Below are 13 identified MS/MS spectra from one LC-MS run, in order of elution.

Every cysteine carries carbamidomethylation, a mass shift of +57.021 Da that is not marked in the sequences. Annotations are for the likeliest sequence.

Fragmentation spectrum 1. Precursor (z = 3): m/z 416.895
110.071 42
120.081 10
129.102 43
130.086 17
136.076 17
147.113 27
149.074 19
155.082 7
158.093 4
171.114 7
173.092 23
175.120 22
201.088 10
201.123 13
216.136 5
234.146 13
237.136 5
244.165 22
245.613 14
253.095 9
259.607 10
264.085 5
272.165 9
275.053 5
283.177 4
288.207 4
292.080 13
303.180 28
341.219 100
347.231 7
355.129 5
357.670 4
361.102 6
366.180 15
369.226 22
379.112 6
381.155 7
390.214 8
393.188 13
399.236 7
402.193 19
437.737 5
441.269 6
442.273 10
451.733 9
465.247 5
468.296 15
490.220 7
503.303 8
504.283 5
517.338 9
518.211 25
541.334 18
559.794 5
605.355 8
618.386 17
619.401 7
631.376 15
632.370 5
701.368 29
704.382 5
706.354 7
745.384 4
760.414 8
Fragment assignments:
ion	m/z
Imm-H	110.071
y1-H2O	129.102
y1-NH3	130.086
y1	147.113
y2-H2O	216.136
y2	234.146
b2	253.095
b4 2+	259.607
y3	347.231
b6-H2O 2+	357.670
b3	381.155
b7-H2O 2+	393.188
b7 2+	402.193
b8 2+	451.733
a4	490.220
y5	517.338
b4	518.211
y6	618.386
ID: HDQHITAVLSK, 0.99
PTMs: none
Formula: C54H89N17O17
Probable second peptide in the scan: MCSIPPK [z=2] - y2 244.165, b2 292.080, y3 341.219, b3 379.112, y5 541.334, y6 701.368

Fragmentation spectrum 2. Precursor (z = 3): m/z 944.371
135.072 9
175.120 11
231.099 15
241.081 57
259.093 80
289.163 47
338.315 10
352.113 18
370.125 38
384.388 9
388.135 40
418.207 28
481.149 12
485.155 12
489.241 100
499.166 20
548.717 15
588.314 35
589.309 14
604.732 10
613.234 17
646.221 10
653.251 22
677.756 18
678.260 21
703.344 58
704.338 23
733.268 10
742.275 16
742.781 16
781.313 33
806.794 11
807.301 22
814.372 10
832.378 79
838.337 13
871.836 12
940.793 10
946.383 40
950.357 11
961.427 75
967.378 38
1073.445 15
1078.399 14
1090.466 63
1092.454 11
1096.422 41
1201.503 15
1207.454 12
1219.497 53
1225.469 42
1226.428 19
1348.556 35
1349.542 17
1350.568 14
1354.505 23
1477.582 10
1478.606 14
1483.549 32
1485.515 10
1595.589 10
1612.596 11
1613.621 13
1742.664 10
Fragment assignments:
ion	m/z
y1	175.120
a2	231.099
b2-H2O	241.081
b2	259.093
y2	289.163
int(EEE-H2O)	370.125
int(EEE)	388.135
y3	418.207
y4	489.241
b10 2+	548.717
y5	588.314
b11 2+	613.234
b6	653.251
b12 2+	677.756
b12 2+ isotope	678.260
y6	703.344
b13-H2O 2+	733.268
b13 2+	742.275
b13 2+ isotope	742.781
b7	781.313
b14 2+	806.794
y7-H2O	814.372
y7	832.378
b8	838.337
b9-NH3	950.357
y8	961.427
b9	967.378
y9-NH3	1073.445
b10-H2O	1078.399
y9	1090.466
b10	1096.422
y10-H2O	1201.503
b21 2+	1207.454
y10	1219.497
b11	1225.469
y11	1348.556
b12	1354.505
y12	1477.582
b13	1483.549
b14-NH3	1595.589
b14	1612.596
ID: EEAHGEQGEEEEEEEEEEDVAENR, 0.99
PTMs: none
Formula: C110H163N31O57

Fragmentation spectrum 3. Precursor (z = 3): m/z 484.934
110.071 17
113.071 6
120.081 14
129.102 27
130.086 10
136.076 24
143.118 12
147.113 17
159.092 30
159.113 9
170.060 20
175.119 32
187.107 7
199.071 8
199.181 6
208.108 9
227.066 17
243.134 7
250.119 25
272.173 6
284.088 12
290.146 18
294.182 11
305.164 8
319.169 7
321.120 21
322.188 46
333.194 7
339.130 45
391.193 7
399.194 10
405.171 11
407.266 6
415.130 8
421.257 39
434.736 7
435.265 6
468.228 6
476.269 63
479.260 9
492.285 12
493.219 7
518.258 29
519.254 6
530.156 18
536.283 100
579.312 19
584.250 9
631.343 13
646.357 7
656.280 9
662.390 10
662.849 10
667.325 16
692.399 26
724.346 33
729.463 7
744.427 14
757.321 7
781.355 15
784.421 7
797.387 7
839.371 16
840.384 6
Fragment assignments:
ion	m/z
Imm-H	110.071
y1-H2O	129.102
y1-NH3	130.086
y1	147.113
Imm-W	159.092
b5 2+	319.169
y2	333.194
p-NH3 3+	479.260
y5	646.357
y11 2+	662.849
ID: KLEEHAVEALWK, 0.90
PTMs: none
Formula: C67H105N17O19

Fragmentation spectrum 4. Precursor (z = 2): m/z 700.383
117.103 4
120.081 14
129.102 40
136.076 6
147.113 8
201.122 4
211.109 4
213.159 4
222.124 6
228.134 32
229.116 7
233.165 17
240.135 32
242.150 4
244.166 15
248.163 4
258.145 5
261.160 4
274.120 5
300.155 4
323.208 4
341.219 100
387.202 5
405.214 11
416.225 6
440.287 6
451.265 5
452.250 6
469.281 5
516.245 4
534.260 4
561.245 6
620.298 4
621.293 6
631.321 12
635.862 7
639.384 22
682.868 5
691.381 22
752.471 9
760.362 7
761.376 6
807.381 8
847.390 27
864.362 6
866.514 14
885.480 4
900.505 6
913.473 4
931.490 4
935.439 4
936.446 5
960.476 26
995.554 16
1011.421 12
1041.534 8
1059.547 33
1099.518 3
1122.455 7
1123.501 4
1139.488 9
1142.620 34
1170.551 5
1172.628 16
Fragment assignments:
ion	m/z
Imm-F	120.081
y1-H2O	129.102
y1	147.113
int(NL)	228.134
b2-H2O	240.135
int(IQ)	242.150
y2	244.166
b2	258.145
y3-H2O	323.208
y3	341.219
b3-H2O	387.202
b3	405.214
y4-H2O	451.265
y4-NH3	452.250
y4	469.281
b4-H2O	516.245
b4	534.260
y11 2+	635.862
y6	639.384
p-H2O 2+	691.381
y7	752.471
y8	866.514
b8-H2O	913.473
b8	931.490
y9	995.554
b9-H2O	1041.534
b9	1059.547
y10	1142.620
ID: EKFENLGIQPPK, 0.99
PTMs: none
Formula: C64H102N16O19

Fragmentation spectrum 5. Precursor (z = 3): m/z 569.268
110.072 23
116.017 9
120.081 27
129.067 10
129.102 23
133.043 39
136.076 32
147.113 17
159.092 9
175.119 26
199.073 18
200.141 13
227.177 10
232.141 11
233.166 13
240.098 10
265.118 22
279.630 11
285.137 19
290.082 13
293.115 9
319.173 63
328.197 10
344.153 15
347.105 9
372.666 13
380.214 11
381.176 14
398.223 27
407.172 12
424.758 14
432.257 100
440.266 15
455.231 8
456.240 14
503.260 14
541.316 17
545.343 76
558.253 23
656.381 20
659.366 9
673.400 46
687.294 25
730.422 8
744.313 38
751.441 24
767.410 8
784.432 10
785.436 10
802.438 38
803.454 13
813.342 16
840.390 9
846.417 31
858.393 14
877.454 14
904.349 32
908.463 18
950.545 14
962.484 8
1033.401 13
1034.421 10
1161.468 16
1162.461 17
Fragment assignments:
ion	m/z
Imm-H	110.072
Imm-F	120.081
Imm-C(cam)	133.043
y1	175.119
int(LL)	227.177
y2	232.141
b4 2+	279.630
b2	285.137
int(CE)	290.082
y3	319.173
y6-H2O 2+	328.197
b5 2+	344.153
int(CEG)	347.105
b6 2+	372.666
b3-H2O	380.214
b3	398.223
y4	432.257
y5	545.343
b4	558.253
y6-NH3	656.381
y6	673.400
b5	687.294
b6	744.313
y7-H2O	784.432
y7	802.438
b7	904.349
y8	962.484
b8	1033.401
b9	1161.468
ID: HFICEGCEQLLSGR, 0.99
PTMs: only the fixed ones
Formula: C71H112N22O23S2

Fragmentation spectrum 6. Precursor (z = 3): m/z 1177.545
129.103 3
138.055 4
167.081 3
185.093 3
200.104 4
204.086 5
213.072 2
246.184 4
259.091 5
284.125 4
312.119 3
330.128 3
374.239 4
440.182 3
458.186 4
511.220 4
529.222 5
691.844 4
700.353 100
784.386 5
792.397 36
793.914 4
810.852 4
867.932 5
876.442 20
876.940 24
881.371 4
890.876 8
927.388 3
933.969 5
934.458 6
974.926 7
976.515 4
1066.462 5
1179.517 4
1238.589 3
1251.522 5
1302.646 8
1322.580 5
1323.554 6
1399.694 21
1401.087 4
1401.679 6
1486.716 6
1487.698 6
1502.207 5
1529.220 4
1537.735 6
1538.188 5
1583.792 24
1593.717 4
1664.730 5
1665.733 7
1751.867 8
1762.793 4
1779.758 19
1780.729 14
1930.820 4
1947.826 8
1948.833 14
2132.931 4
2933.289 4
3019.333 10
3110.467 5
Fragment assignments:
ion	m/z
y1-H2O	129.103
int(PS-H2O)	167.081
int(PS)	185.093
int(AQ)	200.104
y2	246.184
b2	259.091
int(ADP)	284.125
b3-H2O	312.119
b3	330.128
y3	374.239
b4-H2O	440.182
b4	458.186
b5-H2O	511.220
b5	529.222
y12-NH3 2+	691.844
y12 2+	700.353
y14 2+	792.397
y16-NH3 2+	867.932
y16 2+	876.442
y16 2+ isotope	876.940
b17-H2O 2+	881.371
y17 2+	933.969
y8	976.515
b21 2+	1066.462
y11	1302.646
b12	1322.580
y12	1399.694
y13	1486.716
y14	1583.792
b16	1664.730
b16 isotope	1665.733
y16	1751.867
b17	1779.758
b19-NH3	1930.820
b19	1947.826
b19 isotope	1948.833
ID: EEAQAGEQDLNHEAAADPAPSPPNDFQNNVQVK, 0.90
PTMs: none
Formula: C148H224N44O57

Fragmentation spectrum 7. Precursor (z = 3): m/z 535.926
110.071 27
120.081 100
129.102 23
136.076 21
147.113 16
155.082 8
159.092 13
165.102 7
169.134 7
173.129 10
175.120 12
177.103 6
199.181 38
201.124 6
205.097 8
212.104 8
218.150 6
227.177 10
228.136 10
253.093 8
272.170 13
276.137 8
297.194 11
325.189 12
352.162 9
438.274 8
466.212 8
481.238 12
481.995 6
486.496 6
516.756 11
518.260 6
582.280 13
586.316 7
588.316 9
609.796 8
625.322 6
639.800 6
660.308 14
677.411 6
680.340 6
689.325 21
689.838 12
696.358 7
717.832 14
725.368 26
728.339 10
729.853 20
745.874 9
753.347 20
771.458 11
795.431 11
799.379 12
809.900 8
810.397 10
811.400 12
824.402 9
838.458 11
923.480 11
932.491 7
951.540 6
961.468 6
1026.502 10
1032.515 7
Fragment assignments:
ion	m/z
Imm-H	110.071
Imm-F	120.081
Imm-Y	136.076
y1	175.120
a2	177.103
b2	205.097
y10 2+	586.316
y5	588.316
y6	725.368
y13 2+	729.853
y7	838.458
y8	951.540
ID: FGDDGYLIHLDNAR, 0.99
PTMs: none
Formula: C71H104N20O23

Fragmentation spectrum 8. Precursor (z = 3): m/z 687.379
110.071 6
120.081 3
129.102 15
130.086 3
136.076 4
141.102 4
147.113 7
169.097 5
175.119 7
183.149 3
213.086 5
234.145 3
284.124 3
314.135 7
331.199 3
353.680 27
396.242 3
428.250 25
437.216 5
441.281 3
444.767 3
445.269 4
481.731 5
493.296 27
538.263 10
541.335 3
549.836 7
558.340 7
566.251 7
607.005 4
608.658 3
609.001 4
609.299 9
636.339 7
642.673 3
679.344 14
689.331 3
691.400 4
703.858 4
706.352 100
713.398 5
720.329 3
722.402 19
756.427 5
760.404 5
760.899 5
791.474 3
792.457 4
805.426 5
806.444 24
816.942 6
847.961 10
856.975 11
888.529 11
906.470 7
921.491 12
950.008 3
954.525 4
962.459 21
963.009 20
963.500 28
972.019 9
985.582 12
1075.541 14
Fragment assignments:
ion	m/z
Imm-H	110.071
y1-H2O	129.102
y1-NH3	130.086
y1	147.113
y2	234.145
int(PAD)	284.124
y3	331.199
y7 2+	396.242
y4	428.250
b4	437.216
y8 2+	444.767
b9 2+	481.731
y9 2+	493.296
y5	541.335
y10 2+	549.836
int(PPHLI)	558.340
b5	566.251
b6	679.344
y13 2+	691.400
b13 2+	703.858
b14 2+	760.404
b14 2+ isotope	760.899
y7	791.474
b15 2+	816.942
y8	888.529
b9	962.459
y9	985.582
b10	1075.541
ID: LEGHELPADLPPHLIPPSK, 0.99
PTMs: none
Formula: C95H150N24O27
Probable second peptide in the scan: KVNVTVDYIRPASPATETVPAFSER [z=4] - y1 175.119, b4 441.281, y4 538.263, y5 609.299, y6 706.352, b7 756.427, y7 805.426, y8 906.470

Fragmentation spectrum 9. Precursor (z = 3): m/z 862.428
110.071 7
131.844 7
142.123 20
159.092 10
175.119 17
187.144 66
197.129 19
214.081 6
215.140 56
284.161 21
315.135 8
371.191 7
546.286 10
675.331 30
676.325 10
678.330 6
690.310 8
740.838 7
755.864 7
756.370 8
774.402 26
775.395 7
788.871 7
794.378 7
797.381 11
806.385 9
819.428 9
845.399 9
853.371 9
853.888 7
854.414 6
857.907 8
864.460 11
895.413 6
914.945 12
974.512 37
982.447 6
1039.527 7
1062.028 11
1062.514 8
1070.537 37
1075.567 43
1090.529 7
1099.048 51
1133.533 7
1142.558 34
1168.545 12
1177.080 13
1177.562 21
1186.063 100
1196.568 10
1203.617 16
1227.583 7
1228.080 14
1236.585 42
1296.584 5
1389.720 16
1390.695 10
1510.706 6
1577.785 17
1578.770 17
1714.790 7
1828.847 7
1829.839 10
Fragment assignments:
ion	m/z
Imm-H	110.071
Imm-W	159.092
y1	175.119
a2	187.144
b2-H2O	197.129
b2	215.140
b3-H2O	284.161
b4-H2O	371.191
y4	546.286
y5	675.331
b14 2+	755.864
b14 2+ isotope	756.370
y6	774.402
b15-H2O 2+	797.381
b15 2+	806.385
b9-NH3	854.414
y14 2+	857.907
y15 2+	914.945
y8	974.512
y18-NH3 2+	1062.028
y18 2+	1070.537
y9	1075.567
y19-NH3 2+	1090.529
y19 2+	1099.048
y20-H2O 2+	1133.533
y20 2+	1142.558
y21-H2O 2+	1177.080
y21-NH3 2+	1177.562
y21 2+	1186.063
b12	1196.568
y10	1203.617
y22-H2O 2+	1227.583
y22-NH3 2+	1228.080
y22 2+	1236.585
y11	1389.720
b14	1510.706
y13	1577.785
y14	1714.790
y15	1828.847
y15 isotope	1829.839
ID: ITSSGPTINHGMWQTISVEELER, 0.99
PTMs: none
Formula: C111H177N31O38S

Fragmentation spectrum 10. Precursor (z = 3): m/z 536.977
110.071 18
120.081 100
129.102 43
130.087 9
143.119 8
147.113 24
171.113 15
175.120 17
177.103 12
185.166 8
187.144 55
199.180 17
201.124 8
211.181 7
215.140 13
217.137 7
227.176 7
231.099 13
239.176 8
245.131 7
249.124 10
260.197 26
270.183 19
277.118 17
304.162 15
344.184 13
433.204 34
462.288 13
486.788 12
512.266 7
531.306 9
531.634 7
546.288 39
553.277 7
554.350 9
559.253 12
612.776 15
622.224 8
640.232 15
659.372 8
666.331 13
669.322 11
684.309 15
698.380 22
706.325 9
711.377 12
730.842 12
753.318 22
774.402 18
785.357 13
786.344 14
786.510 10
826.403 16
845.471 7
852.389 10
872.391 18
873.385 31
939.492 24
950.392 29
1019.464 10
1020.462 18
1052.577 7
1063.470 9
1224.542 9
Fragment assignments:
ion	m/z
Imm-H	110.071
y1-H2O	129.102
y1-NH3	130.087
y1	147.113
y3 2+	187.144
y2	260.197
y8 2+	462.288
p-NH3 3+	531.306
b10-H2O 2+	553.277
y10 2+	554.350
y7	786.510
ID: QEMIAIHSVNLLLK, 0.90
PTMs: none
Formula: C72H125N19O20S
Probable second peptide in the scan: LGVLGFFSTGDEHAR [z=3] - b2 171.113, y1 175.120, b3 270.183, y6 684.309, y7 785.357, y8 872.391

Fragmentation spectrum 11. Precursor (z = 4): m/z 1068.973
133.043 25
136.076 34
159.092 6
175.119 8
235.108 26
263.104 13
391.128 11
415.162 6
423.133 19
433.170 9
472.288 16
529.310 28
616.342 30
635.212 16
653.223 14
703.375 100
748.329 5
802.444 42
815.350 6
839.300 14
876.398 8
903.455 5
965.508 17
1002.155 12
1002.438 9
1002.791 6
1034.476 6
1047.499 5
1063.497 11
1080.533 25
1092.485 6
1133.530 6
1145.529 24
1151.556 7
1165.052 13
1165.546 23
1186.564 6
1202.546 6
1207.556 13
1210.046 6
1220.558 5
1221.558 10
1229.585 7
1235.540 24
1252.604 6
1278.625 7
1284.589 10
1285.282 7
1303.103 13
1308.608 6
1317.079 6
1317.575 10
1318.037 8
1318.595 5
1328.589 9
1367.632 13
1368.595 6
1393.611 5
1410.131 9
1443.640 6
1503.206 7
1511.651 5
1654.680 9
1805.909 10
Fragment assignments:
ion	m/z
Imm-C(cam)	133.043
Imm-Y	136.076
Imm-W	159.092
y1	175.119
a2	235.108
b2	263.104
int(CTE)	391.128
b3	423.133
y4	472.288
y5	529.310
y6	616.342
b5-H2O	635.212
b5	653.223
y7	703.375
y8	802.444
b6	839.300
y17 2+	903.455
y9	965.508
y10-NH3	1063.497
y10	1080.533
y31 3+	1145.529
y11	1151.556
y21-H2O 2+	1165.546
y32 3+	1207.556
y12	1252.604
y13	1367.632
b28 2+	1654.680
y17	1805.909
ID: DFCTEWPAALDSDEKCEEHFPVEIDTADYVSSGPSIR, 0.90
PTMs: only the fixed ones
Formula: C185H270N46O67S2

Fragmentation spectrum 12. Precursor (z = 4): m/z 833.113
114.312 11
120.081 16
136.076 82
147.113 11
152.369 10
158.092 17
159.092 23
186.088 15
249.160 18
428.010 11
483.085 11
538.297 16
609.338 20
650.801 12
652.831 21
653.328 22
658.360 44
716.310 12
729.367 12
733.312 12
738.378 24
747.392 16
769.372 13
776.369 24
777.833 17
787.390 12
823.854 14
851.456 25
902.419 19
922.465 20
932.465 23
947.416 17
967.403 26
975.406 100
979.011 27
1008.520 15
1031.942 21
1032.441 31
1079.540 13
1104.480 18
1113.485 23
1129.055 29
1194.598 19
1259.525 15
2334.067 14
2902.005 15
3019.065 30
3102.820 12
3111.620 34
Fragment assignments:
ion	m/z
Imm-F	120.081
Imm-Y	136.076
y1	147.113
a2	158.092
Imm-W	159.092
b2	186.088
y5	658.360
b7	733.312
y6	787.390
y14 2+	823.854
y7	902.419
y17 2+	975.406
y18 2+	1031.942
y18 2+ isotope	1032.441
b10	1104.480
y19 2+	1113.485
ID: NADGFIDLEEYIGDMYSHDGNADEPEWVK, 0.90
PTMs: none
Formula: C146H205N35O53S

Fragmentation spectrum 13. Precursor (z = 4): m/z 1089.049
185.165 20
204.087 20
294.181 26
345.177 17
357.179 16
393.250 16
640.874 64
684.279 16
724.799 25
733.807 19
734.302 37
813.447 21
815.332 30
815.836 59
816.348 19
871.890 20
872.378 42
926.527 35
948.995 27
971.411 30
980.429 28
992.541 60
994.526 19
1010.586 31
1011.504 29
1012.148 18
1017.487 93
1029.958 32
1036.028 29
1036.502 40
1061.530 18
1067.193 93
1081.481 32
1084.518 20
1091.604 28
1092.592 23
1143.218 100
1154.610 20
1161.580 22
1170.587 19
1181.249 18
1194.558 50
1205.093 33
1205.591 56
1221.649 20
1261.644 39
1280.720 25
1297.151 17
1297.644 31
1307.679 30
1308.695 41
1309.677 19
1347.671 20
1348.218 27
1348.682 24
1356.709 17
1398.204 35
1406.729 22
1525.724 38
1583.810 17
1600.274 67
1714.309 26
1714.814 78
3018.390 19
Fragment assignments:
ion	m/z
a2	185.165
int(STGV)	345.177
int(PMPCFT)	734.302
b9	813.447
b10	926.527
y16 2+	948.995
y9	1010.586
y27 3+	1067.193
y29 3+	1143.218
b12	1154.610
y19 2+	1161.580
y20 2+	1205.093
y20 2+ isotope	1205.591
y21 2+	1261.644
y22 2+	1297.151
y22 2+ isotope	1297.644
y23 2+	1347.671
y24 2+	1398.204
y27 2+	1600.274
y29 2+	1714.309
y29 2+ isotope	1714.814
ID: VISTGVQAGIPMPCFTTALSFYDGYRHEMLPANLIQAQR, 0.90
PTMs: only the fixed ones
Formula: C194H302N52O56S3

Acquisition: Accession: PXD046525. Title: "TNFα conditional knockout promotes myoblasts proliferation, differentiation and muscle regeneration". Biological source: Mus musculus. Sample conditions: material: primary myoblasts; genotype: floxed control (Tnf flox); time: 2 days differentiation; extract: cytoplasmic protein fraction. Enzyme: trypsin. Spectra from Orbitrap Exploris 480, fragmentation method HCD.